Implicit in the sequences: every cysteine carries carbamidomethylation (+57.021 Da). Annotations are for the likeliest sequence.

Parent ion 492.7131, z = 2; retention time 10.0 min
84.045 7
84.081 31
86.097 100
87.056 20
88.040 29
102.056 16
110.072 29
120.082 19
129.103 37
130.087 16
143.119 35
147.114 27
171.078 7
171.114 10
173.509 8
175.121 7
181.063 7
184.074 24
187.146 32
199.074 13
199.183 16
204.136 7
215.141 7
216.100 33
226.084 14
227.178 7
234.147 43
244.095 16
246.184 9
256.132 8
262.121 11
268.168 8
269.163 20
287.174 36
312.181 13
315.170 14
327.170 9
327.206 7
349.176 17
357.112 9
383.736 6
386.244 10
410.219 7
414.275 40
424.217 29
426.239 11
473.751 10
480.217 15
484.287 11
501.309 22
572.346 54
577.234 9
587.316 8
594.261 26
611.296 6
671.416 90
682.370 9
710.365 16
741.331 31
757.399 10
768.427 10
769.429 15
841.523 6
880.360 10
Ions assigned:
m/z 147.114: y1
m/z 234.147: y2
m/z 349.176: y3
m/z 480.217: y4
m/z 594.261: y5
m/z 741.331: y6
m/z 244.095: b2
m/z 129.103: y1-H2O
m/z 130.087: y1-NH3
m/z 577.234: y5-NH3
m/z 226.084: b2-H2O
m/z 87.056: a1
m/z 216.100: a2
m/z 84.045: Imm-E-H2O
m/z 84.081: Imm-K-NH3
m/z 88.040: Imm-D
m/z 102.056: Imm-E
m/z 120.082: Imm-F
What it could be: {"NEFNMDSK": "99%"}
Mods: none; Formula: C40H61N11O16S; Monoisotopic mass: 983.4018 Da; Error: +9.9 ppm; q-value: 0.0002; Source protein: GTP-binding protein YPT31/YPT8 (YPT31, P38555); Order not fixed by the main ion series: N1-E2

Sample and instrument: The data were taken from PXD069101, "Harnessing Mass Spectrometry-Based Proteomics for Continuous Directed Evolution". The biological material was derived from Saccharomyces cerevisiae. The sample: method: nano C18 LC, Orbitrap Fusion DDA, label-free. The peptides result from digestion with trypsin. The data were collected using HCD fragmentation.